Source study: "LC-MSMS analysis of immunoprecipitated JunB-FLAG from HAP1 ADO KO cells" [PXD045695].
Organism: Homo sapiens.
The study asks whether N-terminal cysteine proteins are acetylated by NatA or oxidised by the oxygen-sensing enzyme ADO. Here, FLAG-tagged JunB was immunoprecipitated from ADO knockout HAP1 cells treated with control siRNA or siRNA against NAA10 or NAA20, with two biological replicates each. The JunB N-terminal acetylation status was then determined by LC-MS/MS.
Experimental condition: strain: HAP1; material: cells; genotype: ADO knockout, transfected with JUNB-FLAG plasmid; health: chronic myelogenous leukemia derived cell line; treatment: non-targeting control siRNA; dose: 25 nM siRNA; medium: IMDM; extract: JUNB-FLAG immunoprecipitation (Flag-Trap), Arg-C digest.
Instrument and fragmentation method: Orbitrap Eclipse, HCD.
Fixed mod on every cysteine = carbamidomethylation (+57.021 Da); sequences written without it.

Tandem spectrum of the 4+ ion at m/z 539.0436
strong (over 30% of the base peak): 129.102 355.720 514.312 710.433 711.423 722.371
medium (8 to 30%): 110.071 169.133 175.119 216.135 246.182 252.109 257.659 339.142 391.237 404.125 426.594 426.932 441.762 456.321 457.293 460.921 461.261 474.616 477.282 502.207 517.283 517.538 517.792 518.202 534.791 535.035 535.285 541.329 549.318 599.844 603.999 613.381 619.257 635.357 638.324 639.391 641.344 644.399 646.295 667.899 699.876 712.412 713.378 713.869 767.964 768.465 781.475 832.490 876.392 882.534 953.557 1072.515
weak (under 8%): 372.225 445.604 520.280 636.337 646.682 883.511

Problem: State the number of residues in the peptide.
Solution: 21 residues long.

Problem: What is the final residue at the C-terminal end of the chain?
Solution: It is arginine (R).

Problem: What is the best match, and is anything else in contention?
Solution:
  SKENCISGPVKATAPVGGPKR (prob. 0.99)

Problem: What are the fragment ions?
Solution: 175.119 is y1; 216.135 is b2; 257.659 is y5^2; 355.720 is y7^2; 372.225 is int(KATA); 391.237 is y8^2; 404.125 is int(ENC); 426.594 is y13^3; 426.932 is y13^3 M+1; 441.762 is y9^2; 445.604 is y14^3; 457.293 is y4; 474.616 is y15^3; 477.282 is y10^2; 514.312 is y5; 534.791 is precursor-NH3^4; 541.329 is y11^2; 613.381 is y6; 619.257 is b5; 636.337 is b12^2; 639.391 is y13^2; 646.682 is y19^3; 667.899 is y14^2; 710.433 is y7; 711.423 is y15^2; 722.371 is b14^2; 767.964 is y16^2; 768.465 is y16^2 M+1; 781.475 is y8; 876.392 is b8; 953.557 is y10; 1072.515 is b10